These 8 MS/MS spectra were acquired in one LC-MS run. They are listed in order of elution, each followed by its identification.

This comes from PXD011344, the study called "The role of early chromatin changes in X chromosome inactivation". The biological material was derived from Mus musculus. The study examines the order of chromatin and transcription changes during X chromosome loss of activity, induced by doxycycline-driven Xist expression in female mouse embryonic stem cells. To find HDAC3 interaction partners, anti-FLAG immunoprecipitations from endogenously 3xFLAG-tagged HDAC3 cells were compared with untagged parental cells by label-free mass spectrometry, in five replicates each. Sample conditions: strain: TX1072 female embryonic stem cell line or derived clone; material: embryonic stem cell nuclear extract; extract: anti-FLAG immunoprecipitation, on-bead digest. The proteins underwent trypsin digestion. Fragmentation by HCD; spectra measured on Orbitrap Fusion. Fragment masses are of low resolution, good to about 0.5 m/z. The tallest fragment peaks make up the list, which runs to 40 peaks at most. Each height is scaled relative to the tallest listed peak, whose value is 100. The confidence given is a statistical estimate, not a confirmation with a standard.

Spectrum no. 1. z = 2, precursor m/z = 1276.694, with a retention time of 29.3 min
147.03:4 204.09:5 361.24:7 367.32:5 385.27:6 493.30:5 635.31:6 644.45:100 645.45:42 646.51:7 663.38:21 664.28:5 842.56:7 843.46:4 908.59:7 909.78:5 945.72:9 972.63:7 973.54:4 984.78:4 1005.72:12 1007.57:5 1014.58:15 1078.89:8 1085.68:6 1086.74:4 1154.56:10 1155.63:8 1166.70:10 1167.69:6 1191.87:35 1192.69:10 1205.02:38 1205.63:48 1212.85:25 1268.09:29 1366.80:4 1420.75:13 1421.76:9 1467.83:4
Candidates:
- VAPEEHPVLLTEAPLNPKANREK (fairly high, 90%)
Theoretical neutral mass: 2551.3758 Da
Backbone bonds with an ion: 9 of 22
Peak identities: 1191.87 [y21^2], 1268.09 [precursor-H2O^2], 663.38 [b6], 1166.70 [y10], 945.72 [y17^2], 1078.89 [y19^2], 842.56 [y7], 972.63 [b9], 1167.69 [y10 M+1], 635.31 [a6], 1085.68 [b10], 664.28 [b6 M+1], 1366.80 [y12], 843.46 [y7 M+1], 1086.74 [b10 M+1], 973.54 [b9 M+1], 147.03 [y1], 1467.83 [y13]

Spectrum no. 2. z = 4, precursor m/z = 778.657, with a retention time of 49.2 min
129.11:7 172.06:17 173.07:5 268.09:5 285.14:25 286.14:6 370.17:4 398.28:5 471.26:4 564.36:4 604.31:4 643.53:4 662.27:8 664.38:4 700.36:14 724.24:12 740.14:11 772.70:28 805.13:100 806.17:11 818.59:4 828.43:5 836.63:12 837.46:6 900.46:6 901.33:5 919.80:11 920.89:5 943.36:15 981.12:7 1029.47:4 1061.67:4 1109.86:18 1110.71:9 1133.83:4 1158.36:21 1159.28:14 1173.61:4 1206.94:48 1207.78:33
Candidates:
- NGIAGSSLPPPPIKHNMDIGTWDNKGPVAK (fairly high, 90%)
Theoretical neutral mass: 3110.5971 Da
Backbone bonds with an ion: 9 of 29
Peak identities: 805.13 [y22^3], 1206.94 [y22^2], 772.70 [y21^3], 285.14 [b3], 1158.36 [y21^2], 1109.86 [y20^2], 172.06 [b2], 943.36 [y27^3], 700.36 [b8], 836.63 [y23-H2O^3], 919.80 [y26^3], 740.14 [y20^3], 129.11 [y1-H2O], 981.12 [y28^3], 828.43 [y8], 268.09 [b3-NH3], 471.26 [y5], 1173.61 [a13], 643.53 [y12^2]

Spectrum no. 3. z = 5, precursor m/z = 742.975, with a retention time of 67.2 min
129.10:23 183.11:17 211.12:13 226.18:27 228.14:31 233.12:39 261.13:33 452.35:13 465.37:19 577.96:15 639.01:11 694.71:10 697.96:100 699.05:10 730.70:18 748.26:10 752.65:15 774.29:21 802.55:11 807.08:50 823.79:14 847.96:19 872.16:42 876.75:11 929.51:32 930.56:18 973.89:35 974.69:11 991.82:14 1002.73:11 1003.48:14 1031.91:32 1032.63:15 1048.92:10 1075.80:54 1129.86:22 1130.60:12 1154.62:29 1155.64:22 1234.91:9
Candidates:
- INPYMSSPCHIEMILTEKEQIVPKPEEEVAQK (fairly high, 90%)
Theoretical neutral mass: 3709.8405 Da
Backbone bonds with an ion: 13 of 31
Peak identities: 973.89 [y25^3], 929.51 [y8], 1031.91 [y27^3], 228.14 [b2], 1154.62 [y10], 129.10 [y1-H2O], 1129.86 [y29^3], 1155.64 [y10 M+1], 465.37 [y8^2], 930.56 [y8 M+1], 577.96 [y10^2], 752.65 [b13^2], 991.82 [y17^2], 823.79 [y21^3], 211.12 [b2-NH3], 1130.60 [b10], 1002.73 [y26^3], 876.75 [y15^2], 748.26 [y13^2], 1234.91 [y21^2]

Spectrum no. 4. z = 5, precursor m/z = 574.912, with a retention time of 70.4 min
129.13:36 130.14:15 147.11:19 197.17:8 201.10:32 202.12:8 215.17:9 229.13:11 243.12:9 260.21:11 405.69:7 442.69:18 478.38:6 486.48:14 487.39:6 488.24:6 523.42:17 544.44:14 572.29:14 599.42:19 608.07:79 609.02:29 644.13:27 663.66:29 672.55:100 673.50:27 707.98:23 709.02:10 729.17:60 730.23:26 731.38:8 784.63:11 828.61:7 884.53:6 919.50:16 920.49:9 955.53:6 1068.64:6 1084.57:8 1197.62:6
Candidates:
- QLEDQLQQKSKEISQFVNKPNLQK (fairly high, 90%)
Theoretical neutral mass: 2869.5298 Da
Backbone bonds with an ion: 3 of 23
Peak identities: 129.13 [y1-H2O], 599.42 [y5], 147.11 [y1], 544.44 [y9^2], 1197.62 [y10-H2O], 955.53 [a8]

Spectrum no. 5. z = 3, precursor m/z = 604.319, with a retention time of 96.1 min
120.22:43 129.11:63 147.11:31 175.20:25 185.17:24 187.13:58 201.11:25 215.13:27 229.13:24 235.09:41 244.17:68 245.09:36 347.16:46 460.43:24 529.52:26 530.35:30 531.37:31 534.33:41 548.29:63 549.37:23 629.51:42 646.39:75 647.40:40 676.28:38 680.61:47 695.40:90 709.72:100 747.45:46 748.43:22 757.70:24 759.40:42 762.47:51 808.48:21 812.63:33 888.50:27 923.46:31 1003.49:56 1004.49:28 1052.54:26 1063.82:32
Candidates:
- HPSIIFIDELDALCPK (high, 99%)
Theoretical neutral mass: 1809.9335 Da
Backbone bonds with an ion: 12 of 15
Peak identities: 695.40 [b6], 646.39 [y6], 244.17 [y2], 548.29 [b5], 129.11 [y1-H2O], 1003.49 [y9], 347.16 [y3], 120.22 [F immonium], 759.40 [y7], 235.09 [b2], 647.40 [y6 M+1], 676.28 [b12^2], 147.11 [y1], 923.46 [b8], 531.37 [y5], 530.35 [b5-H2O], 1004.49 [y9 M+1], 888.50 [y8], 1052.54 [b9], 460.43 [y4], 549.37 [b5 M+1], 808.48 [b7]

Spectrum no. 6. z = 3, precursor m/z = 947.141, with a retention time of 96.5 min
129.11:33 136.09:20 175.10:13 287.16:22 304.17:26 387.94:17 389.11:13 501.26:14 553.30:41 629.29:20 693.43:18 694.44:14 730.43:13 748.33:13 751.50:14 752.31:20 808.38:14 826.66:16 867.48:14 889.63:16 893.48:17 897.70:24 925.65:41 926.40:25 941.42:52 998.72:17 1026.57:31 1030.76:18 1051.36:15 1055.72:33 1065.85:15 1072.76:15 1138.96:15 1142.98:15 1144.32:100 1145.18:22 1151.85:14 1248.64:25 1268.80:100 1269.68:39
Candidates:
- FRPSLEERLESIISGAALMADSSCTR (fairly high, 90%)
Theoretical neutral mass: 2838.4004 Da
Backbone bonds with an ion: 8 of 25
Peak identities: 1268.80 [y24^2], 1144.32 [b21^2], 941.42 [precursor-H2O^3], 553.30 [y5], 1055.72 [y20^2], 304.17 [b2], 287.16 [b2-NH3], 629.29 [b10^2], 893.48 [b16^2], 1051.36 [b19^2], 175.10 [y1], 730.43 [b6], 748.33 [y15^2]

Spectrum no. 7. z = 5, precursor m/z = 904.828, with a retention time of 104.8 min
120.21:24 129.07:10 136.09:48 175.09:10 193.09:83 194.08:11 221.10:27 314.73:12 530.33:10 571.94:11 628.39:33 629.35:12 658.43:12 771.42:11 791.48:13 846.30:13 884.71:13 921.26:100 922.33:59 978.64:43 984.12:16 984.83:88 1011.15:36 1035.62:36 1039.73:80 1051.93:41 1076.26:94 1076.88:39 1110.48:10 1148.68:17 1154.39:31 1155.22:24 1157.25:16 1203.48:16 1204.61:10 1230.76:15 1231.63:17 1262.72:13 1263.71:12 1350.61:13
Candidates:
- GYFDEEMNRILSDPSDDTKGFFDPNTHENLTYLQLLER (fairly high, 90%)
Theoretical neutral mass: 4519.0914 Da
Backbone bonds with an ion: 15 of 37
Peak identities: 921.26 [y15^2], 193.09 [a2], 136.09 [Y immonium], 978.64 [y16^2], 1051.93 [y27^3 or y17^2], 1035.62 [y8], 628.39 [b10^2], 1154.39 [y19^2], 221.10 [b2], 120.21 [F immonium], 1148.68 [y9], 984.12 [y25^3 or b17-H2O^2], 1262.72 [y10], 1350.61 [b11-H2O], 846.30 [y21^3], 884.71 [y22^3], 1263.71 [y10 M+1], 658.43 [y5], 771.42 [y6], 571.94 [b9^2], 530.33 [y4], 175.09 [y1]

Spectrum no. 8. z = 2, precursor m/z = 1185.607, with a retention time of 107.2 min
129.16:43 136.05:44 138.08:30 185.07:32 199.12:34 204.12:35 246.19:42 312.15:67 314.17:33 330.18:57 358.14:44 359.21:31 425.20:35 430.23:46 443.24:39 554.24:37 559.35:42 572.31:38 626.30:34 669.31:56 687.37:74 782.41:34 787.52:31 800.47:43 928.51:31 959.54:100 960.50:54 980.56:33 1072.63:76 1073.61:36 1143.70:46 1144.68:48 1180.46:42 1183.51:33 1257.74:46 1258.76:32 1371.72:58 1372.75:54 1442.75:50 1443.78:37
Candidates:
- ESLLEDIQANNALGDEVEAIVK (high, 99%)
Theoretical neutral mass: 2369.1962 Da
Backbone bonds with an ion: 15 of 21
Peak identities: 959.54 [y9], 1072.63 [y10], 687.37 [b6], 312.15 [b3-H2O], 1371.72 [y13], 330.18 [b3], 669.31 [b6-H2O], 960.50 [y9 M+1], 1372.75 [y13 M+1], 1442.75 [y14], 430.23 [y4], 1143.70 [y11], 1257.74 [y12], 800.47 [b7], 129.16 [y1-H2O], 559.35 [y5], 246.19 [y2], 443.24 [b4], 572.31 [b5], 554.24 [b5-H2O], 1443.78 [y14 M+1], 1073.61 [y10 M+1], 425.20 [b4-H2O], 782.41 [b7-H2O], 199.12 [b2-H2O], 1258.76 [y12 M+1], 928.51 [b8], 787.52 [y7]